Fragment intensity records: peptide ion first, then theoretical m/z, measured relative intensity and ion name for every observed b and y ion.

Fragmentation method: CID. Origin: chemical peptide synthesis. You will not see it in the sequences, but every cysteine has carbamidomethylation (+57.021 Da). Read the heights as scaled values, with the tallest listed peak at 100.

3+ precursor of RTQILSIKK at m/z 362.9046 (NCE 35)
129.582 ... 3 b2^2+
147.113 ... 3 y1
193.611 ... 2 b3^2+
238.166 ... 10 y4^2+
250.153 ... 5 b4^2+
258.156 ... 5 b2
275.208 ... 6 y2
294.708 ... 15 y5^2+
306.695 ... 17 b5^2+
350.211 ... 9 b6^2+
351.250 ... 12 y6^2+
386.215 ... 43 b3
388.292 ... 10 y3
465.803 ... 3 y8^2+
470.801 ... 7 b8^2+
475.324 ... 100 y4
499.299 ... 88 b4
588.408 ... 24 y5
612.383 ... 6 b5
701.492 ... 1 y6
812.499 ... 3 b7

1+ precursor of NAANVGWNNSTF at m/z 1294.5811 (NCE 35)
470.236 ... 8 b5
527.257 ... 3 b6
582.252 ... 11 y5
713.337 ... 19 b7
768.331 ... 25 y6
825.353 ... 80 y7
827.379 ... 17 b8
924.421 ... 100 y8
941.422 ... 32 b9
1028.454 ... 32 b10
1038.464 ... 51 y9
1109.501 ... 37 y10
1129.502 ... 48 b11
1180.538 ... 13 y11

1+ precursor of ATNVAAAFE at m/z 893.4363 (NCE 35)
386.203 ... 2 b4
457.241 ... 4 b5
508.240 ... 5 y5
528.278 ... 13 b6
599.315 ... 48 b7
607.309 ... 2 y6
721.352 ... 2 y7
746.383 ... 100 b8

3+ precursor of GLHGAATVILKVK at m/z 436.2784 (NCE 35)
147.113 ... 5 y1
171.113 ... 4 b2
183.100 ... 3 b4^2+
244.184 ... 6 y4^2+
246.181 ... 8 y2
300.726 ... 55 y5^2+
304.661 ... 5 b7^2+
308.172 ... 12 b3
350.260 ... 23 y6^2+
354.195 ... 16 b8^2+
365.193 ... 5 b4
374.276 ... 26 y3
400.784 ... 10 y7^2+
410.737 ... 18 b9^2+
467.279 ... 3 b10^2+
487.360 ... 100 y4
500.332 ... 56 y10^2+
507.267 ... 10 b6
531.327 ... 9 b11^2+
568.861 ... 35 y11^2+
580.861 ... 21 b12^2+
600.444 ... 78 y5
608.315 ... 34 b7
699.513 ... 10 y6
707.383 ... 41 b8
800.560 ... 1 y7
820.468 ... 8 b9
933.552 ... 4 b10